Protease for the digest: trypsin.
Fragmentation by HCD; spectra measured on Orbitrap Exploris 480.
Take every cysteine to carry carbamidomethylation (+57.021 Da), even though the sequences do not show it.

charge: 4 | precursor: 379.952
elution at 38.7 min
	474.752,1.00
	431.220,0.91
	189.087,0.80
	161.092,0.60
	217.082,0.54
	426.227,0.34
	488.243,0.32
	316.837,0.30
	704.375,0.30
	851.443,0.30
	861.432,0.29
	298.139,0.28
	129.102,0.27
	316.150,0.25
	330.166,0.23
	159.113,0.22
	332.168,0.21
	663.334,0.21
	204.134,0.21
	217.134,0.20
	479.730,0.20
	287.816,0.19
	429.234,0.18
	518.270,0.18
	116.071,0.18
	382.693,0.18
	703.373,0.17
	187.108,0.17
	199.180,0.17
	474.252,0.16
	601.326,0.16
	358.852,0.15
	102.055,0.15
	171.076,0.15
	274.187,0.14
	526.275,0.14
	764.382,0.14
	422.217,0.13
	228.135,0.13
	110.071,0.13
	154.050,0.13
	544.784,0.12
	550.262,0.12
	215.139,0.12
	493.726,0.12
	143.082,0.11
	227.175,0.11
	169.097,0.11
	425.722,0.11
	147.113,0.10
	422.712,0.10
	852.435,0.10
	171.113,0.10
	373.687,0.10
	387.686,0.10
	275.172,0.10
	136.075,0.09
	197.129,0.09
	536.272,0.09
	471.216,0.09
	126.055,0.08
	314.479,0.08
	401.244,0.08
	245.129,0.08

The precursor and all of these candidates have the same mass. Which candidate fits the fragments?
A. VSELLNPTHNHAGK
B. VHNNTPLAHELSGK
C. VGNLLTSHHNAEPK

Result: A, VSELLNPTHNHAGK.

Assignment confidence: 0.99
Marked peaks: imm E (102.06); imm H (110.07); y1-H2O (129.10); y1 (147.11); a2 (159.11); b2-H2O (169.10); b2 (187.11); y2 (204.13); y3 (275.17); y8 3+ (287.82); b3-H2O (298.14); b3 (316.15); int. SEL (330.17); y6 2+ (332.17); y7-H2O 2+ (373.69); y7 2+ (382.69); y8-H2O 2+ (422.22); y8-NH3 2+ (422.71); b4 (429.23); y8 2+ (431.22); y9-NH3 2+ (479.73); y9 2+ (488.24); y5 (526.28); y10-NH3 2+ (536.27); y10 2+ (544.78); y11 2+ (601.33); y6 (663.33); y7 (764.38); y8 (861.43)